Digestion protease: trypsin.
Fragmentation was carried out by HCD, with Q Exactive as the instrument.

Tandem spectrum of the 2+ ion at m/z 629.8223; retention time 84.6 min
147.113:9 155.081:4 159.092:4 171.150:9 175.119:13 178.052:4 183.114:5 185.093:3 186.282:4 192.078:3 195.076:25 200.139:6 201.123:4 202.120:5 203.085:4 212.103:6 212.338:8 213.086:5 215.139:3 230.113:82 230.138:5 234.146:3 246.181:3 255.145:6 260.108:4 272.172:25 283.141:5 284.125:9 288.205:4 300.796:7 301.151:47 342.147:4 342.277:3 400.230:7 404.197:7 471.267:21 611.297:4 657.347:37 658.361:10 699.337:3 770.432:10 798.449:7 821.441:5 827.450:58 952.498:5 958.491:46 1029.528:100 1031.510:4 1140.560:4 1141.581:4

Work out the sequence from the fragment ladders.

The precursor at m/z 629.8223 with charge 2+ has a neutral mass of 1257.630 Da.

In the y series, reading runs from the C-terminus and begins at water plus a proton (19.018):
y1 175.119: +156.101 = R
y2 272.172: +97.053 = P
y3 400.230: +128.058 = Q
y4 471.267: +71.037 = A
y5 657.347: +186.080 = W
y6 770.432: +113.085 = L/I
y7 827.450: +57.018 = G
y8 958.491: +131.041 = M
y9 1029.528: +71.037 = A
From the last y ion to the intact peptide (MH+): 229.11 = perhaps Q + T (order unknown)

Reading the b ions from the N-terminus, with a proton (1.007) as the start:
b2 230.113: +229.106 = perhaps Q + T (order unknown)
b3 301.151: +71.038 = A

Together the steps give (229.106 Da)AMGLWAQPR, with each open stretch written as its mass. L stands for leucine or isoleucine, which have the same mass.

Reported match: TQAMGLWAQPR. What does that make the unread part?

TQ accounts for the 229.106 gap (calc. 229.106).
The peptide's calculated mass is 1257.629 Da.

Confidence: 99%
Assignments: 159.092 (imm(W)), 175.119 (y1+), 202.120 (a2+), 203.085 (int(AM)), 212.103 (b2-H2O+), 213.086 (b2-NH3+), 230.113 (b2+), 255.145 (y2-NH3+), 260.108 (int(AMG)), 272.172 (y2+), 283.141 (b3-H2O+), 284.125 (b3-NH3+), 301.151 (b3+), 400.230 (y3+), 471.267 (y4+), 657.347 (y5+), 770.432 (y6+), 827.450 (y7+), 958.491 (y8+), 1029.528 (y9+), 1140.560 (y10-NH3+)